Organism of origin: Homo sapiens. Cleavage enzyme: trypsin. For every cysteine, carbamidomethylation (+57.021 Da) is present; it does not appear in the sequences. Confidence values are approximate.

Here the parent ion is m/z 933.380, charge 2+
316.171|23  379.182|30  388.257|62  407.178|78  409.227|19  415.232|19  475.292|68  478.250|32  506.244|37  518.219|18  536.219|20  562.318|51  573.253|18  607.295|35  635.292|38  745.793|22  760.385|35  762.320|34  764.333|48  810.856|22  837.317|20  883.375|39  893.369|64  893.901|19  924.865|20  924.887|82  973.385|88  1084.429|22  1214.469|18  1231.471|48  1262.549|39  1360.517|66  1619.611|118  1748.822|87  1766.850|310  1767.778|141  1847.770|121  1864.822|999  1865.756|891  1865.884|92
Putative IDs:
  VFCVEEEDS(ph)ESSLQK	highly likely
Calculated monoisotopic mass: 1864.7438 Da
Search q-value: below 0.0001
Protein match: Ribosomal RNA processing protein 1 homolog B (RRP1B, Q14684)
Stretches of unproven order: V1-F2, D8-E10, L13-K15
Fragment annotation: a3 at 379.182, y3 at 388.257, b3 at 407.178, y4 at 475.292, a4 at 478.250, b4 at 506.244, int FCVE at 536.219, y5 at 562.318, a5 at 607.295, b5 at 635.292, y7-H3PO4 at 760.385, b6 at 764.333, b7 at 893.369, parent-NH3²⁺ at 924.865, y8 at 973.385, y9-H2O at 1084.429, y10-NH3 at 1214.469, y10 at 1231.471, y11-H3PO4 at 1262.549, y11 at 1360.517, y13 at 1619.611, parent at 1865.756